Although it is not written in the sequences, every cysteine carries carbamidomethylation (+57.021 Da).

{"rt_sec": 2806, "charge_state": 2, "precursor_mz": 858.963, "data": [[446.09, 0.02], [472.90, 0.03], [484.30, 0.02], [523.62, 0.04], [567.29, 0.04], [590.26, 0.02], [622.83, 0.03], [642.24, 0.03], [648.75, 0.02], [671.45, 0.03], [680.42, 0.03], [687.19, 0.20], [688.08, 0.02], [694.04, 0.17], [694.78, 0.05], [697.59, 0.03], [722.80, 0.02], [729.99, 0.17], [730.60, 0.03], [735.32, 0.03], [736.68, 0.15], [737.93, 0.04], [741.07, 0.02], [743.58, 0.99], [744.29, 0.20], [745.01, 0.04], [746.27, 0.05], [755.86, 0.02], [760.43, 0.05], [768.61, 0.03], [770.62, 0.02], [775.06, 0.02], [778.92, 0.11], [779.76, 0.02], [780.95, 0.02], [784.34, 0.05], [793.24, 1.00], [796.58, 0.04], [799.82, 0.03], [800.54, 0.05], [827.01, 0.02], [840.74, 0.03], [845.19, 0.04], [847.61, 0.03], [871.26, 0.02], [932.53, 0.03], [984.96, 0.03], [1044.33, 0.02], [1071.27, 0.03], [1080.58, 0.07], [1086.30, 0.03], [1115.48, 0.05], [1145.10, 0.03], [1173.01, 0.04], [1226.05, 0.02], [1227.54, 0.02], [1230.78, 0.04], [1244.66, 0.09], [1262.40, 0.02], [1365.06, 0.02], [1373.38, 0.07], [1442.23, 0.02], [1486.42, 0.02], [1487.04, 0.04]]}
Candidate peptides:
  VCVEGPVFRAEEIVL: almost certain, 98%
Modifications: only the fixed ones | Formula: C77H125N19O23S | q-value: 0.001 | Source protein: Dihydroorotate dehydrogenase B (NAD(+)), electron transfer subunit (pyrK, A0A2T5IL16) | Location: 244-258 | Measured neutral mass: 1715.911 Da
Fragment ions:
- b14++, 793.24
- b13++, 743.58
- b12++, 687.19
- b11, 1244.66
- b10, 1115.48
- b6, 642.24
- b11-NH3, 1227.54

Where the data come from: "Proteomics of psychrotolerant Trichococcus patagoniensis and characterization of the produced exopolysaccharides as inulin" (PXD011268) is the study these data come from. Origin (species): Trichococcus patagoniensis. Sample conditions: strain: DSM 18806T; material: cells; treatment: growth at 0 °C; extract: French press lysate, in-gel tryptic digest; fraction: gel slice d. Digest: trypsin. MS/MS on LTQ Orbitrap, fragmentation by CID. Fragments were measured at unit resolution, so match them within 0.5 m/z.